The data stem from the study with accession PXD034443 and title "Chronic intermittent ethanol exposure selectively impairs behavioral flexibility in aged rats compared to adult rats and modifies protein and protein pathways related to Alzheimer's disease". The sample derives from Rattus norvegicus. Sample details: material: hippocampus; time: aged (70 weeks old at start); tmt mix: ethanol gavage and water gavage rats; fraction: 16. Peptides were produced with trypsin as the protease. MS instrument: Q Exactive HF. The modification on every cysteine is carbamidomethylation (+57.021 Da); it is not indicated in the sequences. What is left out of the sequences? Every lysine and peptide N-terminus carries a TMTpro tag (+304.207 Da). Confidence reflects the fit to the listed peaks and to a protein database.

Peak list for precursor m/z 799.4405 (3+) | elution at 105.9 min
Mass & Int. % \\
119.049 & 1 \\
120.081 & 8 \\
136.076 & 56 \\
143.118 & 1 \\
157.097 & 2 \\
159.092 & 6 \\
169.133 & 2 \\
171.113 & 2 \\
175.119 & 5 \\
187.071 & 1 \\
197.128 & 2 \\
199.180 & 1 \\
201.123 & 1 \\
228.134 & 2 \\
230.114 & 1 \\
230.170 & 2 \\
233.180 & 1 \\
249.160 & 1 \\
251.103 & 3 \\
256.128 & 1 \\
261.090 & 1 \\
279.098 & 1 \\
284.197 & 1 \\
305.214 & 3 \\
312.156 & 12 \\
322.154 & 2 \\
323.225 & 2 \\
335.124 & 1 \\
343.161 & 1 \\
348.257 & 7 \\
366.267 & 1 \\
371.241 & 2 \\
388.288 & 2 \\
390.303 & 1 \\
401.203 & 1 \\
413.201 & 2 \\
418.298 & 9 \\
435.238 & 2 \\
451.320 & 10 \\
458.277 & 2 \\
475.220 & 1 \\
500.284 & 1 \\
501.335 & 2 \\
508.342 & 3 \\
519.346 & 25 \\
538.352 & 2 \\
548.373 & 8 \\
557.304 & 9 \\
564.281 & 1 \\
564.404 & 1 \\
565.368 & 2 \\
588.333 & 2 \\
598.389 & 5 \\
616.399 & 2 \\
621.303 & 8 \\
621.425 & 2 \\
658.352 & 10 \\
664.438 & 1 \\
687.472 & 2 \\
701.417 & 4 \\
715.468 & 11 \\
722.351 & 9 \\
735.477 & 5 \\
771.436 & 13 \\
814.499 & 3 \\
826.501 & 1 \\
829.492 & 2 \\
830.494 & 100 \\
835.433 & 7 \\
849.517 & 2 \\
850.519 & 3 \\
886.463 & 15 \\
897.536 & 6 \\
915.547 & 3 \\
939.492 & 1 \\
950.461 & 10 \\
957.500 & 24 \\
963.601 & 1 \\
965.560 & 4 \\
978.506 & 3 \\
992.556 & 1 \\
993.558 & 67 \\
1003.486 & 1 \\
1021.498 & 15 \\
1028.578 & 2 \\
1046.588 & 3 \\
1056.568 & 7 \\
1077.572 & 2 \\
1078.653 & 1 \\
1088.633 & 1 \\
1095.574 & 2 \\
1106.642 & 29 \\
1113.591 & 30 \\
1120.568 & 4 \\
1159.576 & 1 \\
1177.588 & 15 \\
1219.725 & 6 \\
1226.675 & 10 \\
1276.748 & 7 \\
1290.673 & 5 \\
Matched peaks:
  175.12 y(1)
  322.15 y(2)
  435.24 y(3)
  564.28 y(4)
  621.30 y(5)
  722.35 y(6)
  835.43 y(7)
  950.46 y(8)
  1021.50 y(9)
  1120.57 y(10)
  1177.59 y(11)
  1290.67 y(12)
  939.49 y(17)^2
  418.30 b(1)
  519.35 b(2)
  616.40 b(3)
  715.47 b(4)
  830.49 b(5)
  993.56 b(6)
  1106.64 b(7)
  1219.73 b(8)
  1276.75 b(9)
  371.24 y(3)-64
  500.28 y(4)-64
  557.30 y(5)-64
  658.35 y(6)-64
  771.44 y(7)-64
  886.46 y(8)-64
  957.50 y(9)-64
  1003.49 y(9)-18
  1056.57 y(10)-64
  1113.59 y(11)-64
  1159.58 y(11)-18
  1226.68 y(12)-64
  501.34 b(2)-18
  598.39 b(3)-18
  1088.63 b(7)-18
  390.30 a(1)
  687.47 a(4)
  965.56 a(6)
  1078.65 a(7)
  143.12 internal-LG-28
  157.10 internal-GV
  169.13 internal-PV-28
  171.11 internal-LG
  187.07 internal-AD
  197.13 internal-PV
  228.13 internal-GVA
  251.10 internal-DY-28
  279.10 internal-DY
  284.20 internal-LLG
  312.16 internal-PVD
  343.16 internal-GVAD
  401.20 internal-ADLT
  413.20 internal-TPVD
  475.22 internal-PVDY
  136.08 immonium Y
  305.21 whole tag
Interpretation: ITPVDYLLGVADLTGELM(+15.99)R (very high)
Modifications: oxidation on M18
Error: +0.1 ppm
Explained intensity: 83%
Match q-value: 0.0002
Species: Rattus norvegicus
Observed mass: 2395.300 Da
Stretches of unproven order: none